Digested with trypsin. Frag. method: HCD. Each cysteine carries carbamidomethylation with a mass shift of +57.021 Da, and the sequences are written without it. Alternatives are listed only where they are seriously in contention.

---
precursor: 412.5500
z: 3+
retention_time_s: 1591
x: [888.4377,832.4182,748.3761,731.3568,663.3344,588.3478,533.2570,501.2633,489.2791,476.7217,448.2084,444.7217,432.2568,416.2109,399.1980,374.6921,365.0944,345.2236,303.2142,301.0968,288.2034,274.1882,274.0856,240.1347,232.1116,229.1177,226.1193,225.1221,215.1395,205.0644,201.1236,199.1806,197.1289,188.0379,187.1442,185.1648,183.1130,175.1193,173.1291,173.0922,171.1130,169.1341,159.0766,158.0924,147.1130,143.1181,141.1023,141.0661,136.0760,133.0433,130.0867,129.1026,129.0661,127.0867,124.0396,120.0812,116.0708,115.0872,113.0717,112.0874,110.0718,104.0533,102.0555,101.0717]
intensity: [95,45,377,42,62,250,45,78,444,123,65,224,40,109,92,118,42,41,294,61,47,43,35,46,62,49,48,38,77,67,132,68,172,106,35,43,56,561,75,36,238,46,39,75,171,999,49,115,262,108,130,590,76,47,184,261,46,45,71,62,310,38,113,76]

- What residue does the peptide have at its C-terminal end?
  R (arginine).

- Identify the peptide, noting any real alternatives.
  GLLGM(+15.99)CVGEKR
How sure: strong

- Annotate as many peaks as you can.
  102.0555  imm E
104.0533  imm M
112.0874  imm R-NH3
133.0433  imm C(cam)
143.1181  a2
158.0924  y1-NH3
171.1130  b2
175.1193  y1
205.0644  internal-GM(+15.99)
303.2142  y2
365.0944  internal-GM(+15.99)C
374.6921  y6^2
416.2109  y7-CH4SO^2
432.2568  y3
444.7217  y8-CH4SO^2
448.2084  y7^2
476.7217  y8^2
489.2791  y4
588.3478  y5
731.3568  y6-NH3
748.3761  y6
888.4377  y8-CH4SO

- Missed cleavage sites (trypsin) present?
  1 altogether: after K10.

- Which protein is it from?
  Peptidyl-prolyl cis-trans isomerase FKBP9 (FKBP9, O95302), residues 209 to 219.